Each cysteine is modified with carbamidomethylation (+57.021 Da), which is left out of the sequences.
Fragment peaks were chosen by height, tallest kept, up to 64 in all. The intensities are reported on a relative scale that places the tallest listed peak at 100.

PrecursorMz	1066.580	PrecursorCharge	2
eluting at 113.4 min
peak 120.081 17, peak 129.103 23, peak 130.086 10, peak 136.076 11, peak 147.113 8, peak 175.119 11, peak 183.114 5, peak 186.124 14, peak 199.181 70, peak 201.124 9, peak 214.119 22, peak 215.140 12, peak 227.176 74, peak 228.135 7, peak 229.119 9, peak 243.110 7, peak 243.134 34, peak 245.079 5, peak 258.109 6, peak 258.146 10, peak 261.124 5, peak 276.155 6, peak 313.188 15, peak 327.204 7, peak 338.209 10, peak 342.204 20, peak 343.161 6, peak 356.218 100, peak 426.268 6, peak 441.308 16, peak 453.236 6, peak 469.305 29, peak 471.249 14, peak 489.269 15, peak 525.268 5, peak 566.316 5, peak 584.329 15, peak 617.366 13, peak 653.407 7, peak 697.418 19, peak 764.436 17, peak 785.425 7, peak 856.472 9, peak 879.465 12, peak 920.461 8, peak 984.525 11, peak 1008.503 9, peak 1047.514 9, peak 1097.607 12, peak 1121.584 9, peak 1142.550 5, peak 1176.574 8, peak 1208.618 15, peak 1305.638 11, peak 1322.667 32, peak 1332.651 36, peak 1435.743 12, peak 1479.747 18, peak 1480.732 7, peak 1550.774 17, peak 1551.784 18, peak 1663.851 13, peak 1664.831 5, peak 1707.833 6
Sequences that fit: {"ILELLDINSLEDFKNVEK": "99%"}
Modified residues: none | Calculated mass: 2131.1413 Da | Matched intensity: 76% | Cleavages seen: 15 of 17 | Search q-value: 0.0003 | Order not shown by the fragments: N15-V16
Fragment matches: 147.113 y_1 | 276.155 y_2 | 489.269 y_4 | 617.366 y_5 | 764.436 y_6 | 879.465 y_7 | 1008.503 y_8 | 1121.584 y_9 | 1208.618 y_10 | 1322.667 y_11 | 1435.743 y_12 | 1550.774 y_13 | 1663.851 y_14 | 227.176 b_2 | 356.218 b_3 | 469.305 b_4 | 697.418 b_6 | 129.103 y_1-H2O | 130.086 y_1-NH3 | 258.146 y_2-H2O | 471.249 y_4-H2O | 1305.638 y_11-NH3 | 338.209 b_3-H2O | 984.525 b_17-H2O++ | 199.181 a_2 | 441.308 a_4 | 183.114 internal SL-H2O | 186.124 internal NV-CO | 201.124 internal SL | 214.119 internal NV | 215.140 internal LE-CO | 228.135 internal IN | 229.119 internal LD | 243.134 internal LE | 245.079 internal ED | 342.204 internal LLD | 343.161 internal DIN | 120.081 imm(F) | 1551.784 y_13 isotope

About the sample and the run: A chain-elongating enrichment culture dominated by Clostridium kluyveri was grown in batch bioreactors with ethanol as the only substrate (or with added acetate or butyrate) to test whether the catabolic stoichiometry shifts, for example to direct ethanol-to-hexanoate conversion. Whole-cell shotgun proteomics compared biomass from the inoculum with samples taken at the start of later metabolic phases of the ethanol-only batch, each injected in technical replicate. Proteolysis was carried out with trypsin. Instrument = Q Exactive; fragmentation = HCD.